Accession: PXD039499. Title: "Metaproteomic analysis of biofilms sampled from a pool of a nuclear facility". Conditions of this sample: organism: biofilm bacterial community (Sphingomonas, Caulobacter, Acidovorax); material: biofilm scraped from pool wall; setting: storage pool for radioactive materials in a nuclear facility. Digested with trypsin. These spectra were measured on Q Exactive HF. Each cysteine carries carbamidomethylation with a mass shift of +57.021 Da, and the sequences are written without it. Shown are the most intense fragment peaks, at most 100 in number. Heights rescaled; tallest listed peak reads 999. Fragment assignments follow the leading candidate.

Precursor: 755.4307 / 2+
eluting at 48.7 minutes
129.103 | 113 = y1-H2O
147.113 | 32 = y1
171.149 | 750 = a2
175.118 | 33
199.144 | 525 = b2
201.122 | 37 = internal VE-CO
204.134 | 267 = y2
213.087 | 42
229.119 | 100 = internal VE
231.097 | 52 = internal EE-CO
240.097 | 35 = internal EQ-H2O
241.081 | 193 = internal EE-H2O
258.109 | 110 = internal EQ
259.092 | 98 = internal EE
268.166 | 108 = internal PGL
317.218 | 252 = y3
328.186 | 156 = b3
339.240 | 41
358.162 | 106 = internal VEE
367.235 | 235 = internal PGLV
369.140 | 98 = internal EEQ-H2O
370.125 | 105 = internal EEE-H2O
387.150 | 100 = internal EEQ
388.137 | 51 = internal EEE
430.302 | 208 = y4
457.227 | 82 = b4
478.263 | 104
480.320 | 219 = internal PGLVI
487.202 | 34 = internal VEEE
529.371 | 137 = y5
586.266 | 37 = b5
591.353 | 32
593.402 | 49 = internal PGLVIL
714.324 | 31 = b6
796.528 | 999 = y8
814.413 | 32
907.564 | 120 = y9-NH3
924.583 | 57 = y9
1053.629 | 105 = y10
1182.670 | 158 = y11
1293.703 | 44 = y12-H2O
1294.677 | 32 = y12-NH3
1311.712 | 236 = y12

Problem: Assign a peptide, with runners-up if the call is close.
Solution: VVEEEQPGLVILGK (confidence 99%)

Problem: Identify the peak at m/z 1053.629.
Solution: The annotation at m/z 1053.629 is y10, which stands for the last 10 residues (EQPGLVILGK), charge 1+.